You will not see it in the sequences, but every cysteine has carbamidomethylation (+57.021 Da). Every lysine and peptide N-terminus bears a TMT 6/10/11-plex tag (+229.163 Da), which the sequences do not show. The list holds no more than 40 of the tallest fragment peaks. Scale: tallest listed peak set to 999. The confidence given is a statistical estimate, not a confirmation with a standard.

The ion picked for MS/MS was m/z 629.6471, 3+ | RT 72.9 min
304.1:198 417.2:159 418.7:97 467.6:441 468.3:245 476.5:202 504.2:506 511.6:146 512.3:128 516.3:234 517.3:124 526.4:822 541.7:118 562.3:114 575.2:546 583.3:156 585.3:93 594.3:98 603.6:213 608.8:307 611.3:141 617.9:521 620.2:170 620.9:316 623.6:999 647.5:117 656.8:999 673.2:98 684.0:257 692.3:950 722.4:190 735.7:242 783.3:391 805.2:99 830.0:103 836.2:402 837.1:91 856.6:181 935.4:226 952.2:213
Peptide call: ECGAGTFVNFASLER
Chance of being right: 0.99
Modifications: only the fixed ones; Molecular formula: C79[13C]4H128N21[15N]O26S; Calculated monoisotopic mass: 1885.9195 Da; Explained intensity: 70%; Order taken from the database: E1-A4, G5-T6, E14-R15
What each peak is:
y2	304.1
y3	417.2
y7(2+)	418.7
y8(2+)	468.3
b7(2+)	476.5
y4	504.2
b8(2+)	526.4
y9(2+)	541.7
y5	575.2
b9(2+) or y10-18(2+)	583.3
y11(2+)	620.9
p-18(3+)	623.6
b10(2+) or y12(2+)	656.8
b11(2+)	692.3
y6	722.4
b12(2+)	735.7
b13-18(2+)	783.3
b6	805.2
y7	836.2
y7 isotope	837.1
y8	935.4
b7	952.2

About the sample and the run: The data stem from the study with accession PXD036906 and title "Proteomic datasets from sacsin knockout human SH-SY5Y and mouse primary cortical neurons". organism=Mus musculus. The sample was digested using trypsin. For these spectra the fragmentation method was CID. Fragment m/z values are accurate only to about 0.5.